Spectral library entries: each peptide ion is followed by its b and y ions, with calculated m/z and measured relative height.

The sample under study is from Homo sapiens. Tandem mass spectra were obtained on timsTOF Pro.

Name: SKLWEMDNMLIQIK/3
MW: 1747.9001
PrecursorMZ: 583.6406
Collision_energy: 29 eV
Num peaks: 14
251.173 53 y4++
260.197 56 y2+
329.218 65 b3+
388.255 81 y3+
501.340 95 y4+
515.298 54 b4+
568.249 50 b9++
614.424 100 y5+
644.340 97 b5+
745.363 44 b12++
745.464 34 y6+
775.381 44 b6+
1004.451 45 b8+
1234.617 61 y10+

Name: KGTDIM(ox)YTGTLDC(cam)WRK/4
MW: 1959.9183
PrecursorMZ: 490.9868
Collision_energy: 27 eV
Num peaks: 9
402.198 84 b4+
489.293 72 y3+
515.282 100 b5+
518.256 69 y8++
649.324 85 y4+
650.311 86 y10++
764.351 21 y5+
877.435 10 y6+
1035.504 56 y8+

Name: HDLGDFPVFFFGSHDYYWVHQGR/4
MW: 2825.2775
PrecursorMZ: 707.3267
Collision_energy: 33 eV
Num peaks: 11
249.133 72 y4++
423.199 32 b4+
497.258 62 y4+
538.226 47 b5+
596.326 42 y5+
685.294 47 b6+
752.839 100 y12++
826.374 52 y13++
899.908 38 y14++
973.442 41 y15++
1108.532 37 y8+

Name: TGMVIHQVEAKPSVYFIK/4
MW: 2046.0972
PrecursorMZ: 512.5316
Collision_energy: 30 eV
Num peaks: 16
260.197 80 y2+
290.117 78 b3+
389.185 45 b4+
407.265 49 y3+
427.245 100 y7++
570.329 31 y4+
669.397 35 y5+
704.895 67 y12++
739.395 50 b14++
756.429 24 y6+
767.387 66 b7+
773.425 57 y13++
853.482 62 y7+
866.455 25 b8+
1052.614 18 y9+
1408.783 31 y12+

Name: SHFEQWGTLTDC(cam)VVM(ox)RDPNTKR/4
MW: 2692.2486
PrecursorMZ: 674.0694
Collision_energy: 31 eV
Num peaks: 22
225.098 40 b2+
308.182 53 y5++
315.138 53 b5++
372.167 47 b3+
408.177 100 b6++
487.212 43 b8++
501.209 52 b4+
517.264 67 y8++
518.305 64 y4+
566.798 41 y9++
615.357 48 y5+
616.332 56 y10++
629.268 55 b5+
696.348 30 y11++
753.861 79 y12++
804.385 55 y13++
815.347 28 b6+
860.927 77 y14++
872.369 96 b7+
911.451 63 y15++
939.962 29 y16++
973.416 29 b8+